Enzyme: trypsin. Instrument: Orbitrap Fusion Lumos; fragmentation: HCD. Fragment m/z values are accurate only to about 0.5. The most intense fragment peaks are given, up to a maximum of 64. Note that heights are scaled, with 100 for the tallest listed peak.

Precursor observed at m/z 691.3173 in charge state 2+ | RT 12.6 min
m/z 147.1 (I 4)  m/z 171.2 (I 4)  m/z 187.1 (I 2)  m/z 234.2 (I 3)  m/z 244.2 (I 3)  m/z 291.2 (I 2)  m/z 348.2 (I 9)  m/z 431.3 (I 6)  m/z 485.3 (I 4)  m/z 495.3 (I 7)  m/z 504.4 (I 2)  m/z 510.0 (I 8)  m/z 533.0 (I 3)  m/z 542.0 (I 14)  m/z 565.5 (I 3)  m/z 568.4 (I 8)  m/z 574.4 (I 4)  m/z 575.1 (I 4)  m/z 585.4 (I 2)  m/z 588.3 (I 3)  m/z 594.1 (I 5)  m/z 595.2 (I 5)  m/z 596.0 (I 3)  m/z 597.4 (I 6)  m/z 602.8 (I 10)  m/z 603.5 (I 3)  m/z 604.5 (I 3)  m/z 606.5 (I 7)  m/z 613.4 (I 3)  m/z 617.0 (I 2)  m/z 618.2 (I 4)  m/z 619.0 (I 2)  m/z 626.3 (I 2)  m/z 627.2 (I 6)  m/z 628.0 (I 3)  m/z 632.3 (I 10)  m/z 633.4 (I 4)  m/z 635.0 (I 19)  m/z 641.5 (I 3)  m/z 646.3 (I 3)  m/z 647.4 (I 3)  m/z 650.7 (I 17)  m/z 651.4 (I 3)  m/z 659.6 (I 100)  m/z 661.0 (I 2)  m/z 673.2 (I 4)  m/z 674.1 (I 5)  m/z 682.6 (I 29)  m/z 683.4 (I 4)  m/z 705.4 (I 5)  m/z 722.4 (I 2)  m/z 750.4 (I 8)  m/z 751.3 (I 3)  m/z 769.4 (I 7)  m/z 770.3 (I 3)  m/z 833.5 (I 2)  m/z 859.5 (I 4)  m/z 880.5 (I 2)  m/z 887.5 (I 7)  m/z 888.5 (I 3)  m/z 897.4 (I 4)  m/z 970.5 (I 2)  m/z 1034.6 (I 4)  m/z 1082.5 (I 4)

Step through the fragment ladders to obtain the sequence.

The precursor ion (m/z 691.3173, charge 2+) has a neutral mass of 1380.620 Da.

The y series goes from the C-terminus, and its starting value is water plus a proton (19.018):
y1 147.1: +128.1 = K/Q
y2 234.2: +87.1 = S
y3 291.2: +57.0 = G
y4 348.2: +57.0 = G
y5 495.3: +147.1 = possibly F, or M(+15.99)
y6 632.3: +137.0 = H
y7 769.4: +137.1 = H
y8 897.4: +128.0 = K/Q
y10 1082.5: +185.1 = possibly A + N, or G + K/Q (order not shown)
MH+ minus the last y ion: 299.1 = possibly L/I + W (order not shown)

b ladder (N-terminus first), start = proton (1.007):
b2 171.2: +170.2 = possibly A + V, or G + L/I (order not shown)
b? 485.3: +314.1 = possibly K/Q + W (order not shown)
b? 613.4: +128.1 = K/Q
b? 750.4: +137.0 = H
b? 887.5: +137.1 = H
b? 1034.6: +147.1 = possibly F, or M(+15.99)

Joining the ladders at b 171.2 and y 1082.5: 128.9 = E

Reading, N- to C-terminus: {170.2}E{185.1}(K/Q)HH{147.1}GGS(K/Q) (unresolved stretches are given as masses).

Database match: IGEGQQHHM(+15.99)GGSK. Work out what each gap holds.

Gap 170.2 -> IG (170.106)
Gap 185.1 -> GQ (185.080)
Gap 147.1 -> M(+15.99) (147.035)
Peptide mass: 1380.620 Da (calculated).

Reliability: 0.99
Fragment assignments:
y1 147.1
b2 171.2
y2 234.2
y3 291.2
y4 348.2
b5 485.3
y5 495.3
y10^2 542.0
a6 585.4
b6 613.4
y6 632.3
y6 M+1 633.4
y12^2 635.0
precursor-18^2 682.6
a7 722.4
b7 750.4
y7 769.4
y7 M+1 770.3
a8 859.5
y8-17 880.5
b8 887.5
b8 M+1 888.5
y8 897.4
b9 1034.6
y10 1082.5